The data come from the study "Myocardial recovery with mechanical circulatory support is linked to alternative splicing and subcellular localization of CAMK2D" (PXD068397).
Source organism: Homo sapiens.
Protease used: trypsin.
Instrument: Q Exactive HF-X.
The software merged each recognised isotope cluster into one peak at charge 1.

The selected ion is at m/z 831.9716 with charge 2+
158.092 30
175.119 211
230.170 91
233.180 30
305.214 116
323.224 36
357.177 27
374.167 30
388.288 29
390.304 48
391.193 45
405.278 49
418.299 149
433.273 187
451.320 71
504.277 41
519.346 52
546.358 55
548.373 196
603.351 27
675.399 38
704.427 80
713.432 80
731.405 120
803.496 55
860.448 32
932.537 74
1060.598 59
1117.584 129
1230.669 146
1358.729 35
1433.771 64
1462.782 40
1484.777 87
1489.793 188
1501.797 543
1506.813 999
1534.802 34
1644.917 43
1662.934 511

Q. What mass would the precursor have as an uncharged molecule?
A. The expression (m/z − 1.00728) × 2 evaluates to 1661.929 Da.

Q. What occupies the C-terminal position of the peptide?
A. Arginine, i.e. R.

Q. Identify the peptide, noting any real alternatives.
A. (+304.21)-QLGTVQ(+0.98)QVISER (0.99)

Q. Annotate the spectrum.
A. [(1662.93, "prec"), (175.12, "y1"), (433.27, "b1"), (1230.67, "y11"), (1117.58, "y10"), (731.41, "y6"), (305.21, "tag ion"), (704.43, "b4"), (932.54, "b6"), (1060.60, "b7"), (803.50, "b5"), (546.36, "b2"), (405.28, "a1"), (391.19, "y3"), (504.28, "y4"), (860.45, "y7"), (158.09, "y1-NH3"), (374.17, "y3-NH3"), (603.35, "y5"), (357.18, "int VQ(+0.98)Q")]